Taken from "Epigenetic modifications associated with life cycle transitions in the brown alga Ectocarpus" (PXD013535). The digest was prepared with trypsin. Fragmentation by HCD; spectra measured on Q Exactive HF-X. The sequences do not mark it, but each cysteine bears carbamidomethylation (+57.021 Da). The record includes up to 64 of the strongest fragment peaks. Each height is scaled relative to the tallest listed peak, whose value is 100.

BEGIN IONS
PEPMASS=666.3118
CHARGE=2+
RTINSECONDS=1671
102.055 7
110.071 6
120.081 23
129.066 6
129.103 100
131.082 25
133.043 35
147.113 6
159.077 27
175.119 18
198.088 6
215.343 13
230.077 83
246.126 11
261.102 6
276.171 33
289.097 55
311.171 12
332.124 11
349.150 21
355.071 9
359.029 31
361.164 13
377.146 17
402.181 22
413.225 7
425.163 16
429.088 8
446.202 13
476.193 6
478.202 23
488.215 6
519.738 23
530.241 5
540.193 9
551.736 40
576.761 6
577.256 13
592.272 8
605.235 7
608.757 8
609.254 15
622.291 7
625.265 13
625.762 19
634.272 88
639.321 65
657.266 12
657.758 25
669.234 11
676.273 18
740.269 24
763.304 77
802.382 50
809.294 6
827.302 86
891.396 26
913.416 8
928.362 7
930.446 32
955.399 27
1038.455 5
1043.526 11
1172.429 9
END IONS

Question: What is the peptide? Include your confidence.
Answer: GACLQYPEHTR, confident

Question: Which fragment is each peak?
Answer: 102.055 -> Imm-E, 110.071 -> Imm-H, 129.066 -> b2, 133.043 -> Imm-C(cam), 175.119 -> y1, 261.102 -> a3, 276.171 -> y2, 289.097 -> b3, 402.181 -> b4, 413.225 -> y3, 530.241 -> b5, 622.291 -> y5-NH3, 639.321 -> y5, 676.273 -> b6-NH3, 802.382 -> y6, 913.416 -> y7-NH3, 930.446 -> y7, 1038.455 -> b9-H2O, 1043.526 -> y8

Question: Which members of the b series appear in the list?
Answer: b2, b3, b4 and b5.

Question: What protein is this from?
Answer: glycerophosphodiester phosphodiesterase (Esi_0132_0008, D8LEK2), residues 74 to 84.

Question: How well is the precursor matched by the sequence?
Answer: The deviation from the calculated m/z of 666.3117 is +0.2 ppm.

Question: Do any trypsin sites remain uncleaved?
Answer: No missed cleavages.